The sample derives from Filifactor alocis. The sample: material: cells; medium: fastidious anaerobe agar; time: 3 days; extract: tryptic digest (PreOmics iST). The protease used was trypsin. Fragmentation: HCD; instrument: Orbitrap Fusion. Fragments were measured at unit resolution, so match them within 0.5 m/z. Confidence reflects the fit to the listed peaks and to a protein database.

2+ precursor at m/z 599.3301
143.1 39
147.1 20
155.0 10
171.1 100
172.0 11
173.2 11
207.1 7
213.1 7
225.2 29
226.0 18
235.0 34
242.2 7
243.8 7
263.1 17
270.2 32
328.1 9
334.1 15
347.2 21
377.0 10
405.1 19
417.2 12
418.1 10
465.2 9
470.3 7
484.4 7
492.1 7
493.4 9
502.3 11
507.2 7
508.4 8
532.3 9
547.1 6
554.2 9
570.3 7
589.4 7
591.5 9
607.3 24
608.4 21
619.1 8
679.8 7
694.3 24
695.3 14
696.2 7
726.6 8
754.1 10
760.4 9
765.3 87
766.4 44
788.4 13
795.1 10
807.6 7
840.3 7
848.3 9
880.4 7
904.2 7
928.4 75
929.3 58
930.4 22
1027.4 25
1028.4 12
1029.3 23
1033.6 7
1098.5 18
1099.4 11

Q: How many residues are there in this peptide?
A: It contains 11 residues.

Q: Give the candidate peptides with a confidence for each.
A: VAVYASPYSIK
Certainty: very high, 99%

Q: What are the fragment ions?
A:
- 143.1: a2
- 147.1: y1
- 171.1: b2
- 270.2: b3
- 347.2: y3
- 405.1: a4
- 492.1: y4-H2O
- 589.4: y5-H2O
- 607.3: y5
- 694.3: y6
- 695.3: y6 isotope
- 765.3: y7
- 766.4: y7 isotope
- 928.4: y8
- 1027.4: y9
- 1028.4: y9 isotope
- 1033.6: b10-H2O
- 1098.5: y10
- 1099.4: y10 isotope

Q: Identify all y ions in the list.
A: y1, y3, y5, y6, y7, y8, y9 and y10.

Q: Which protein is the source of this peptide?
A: Radical SAM domain protein (HMPREF0389_01346, D6GTA8), residues 98 to 108.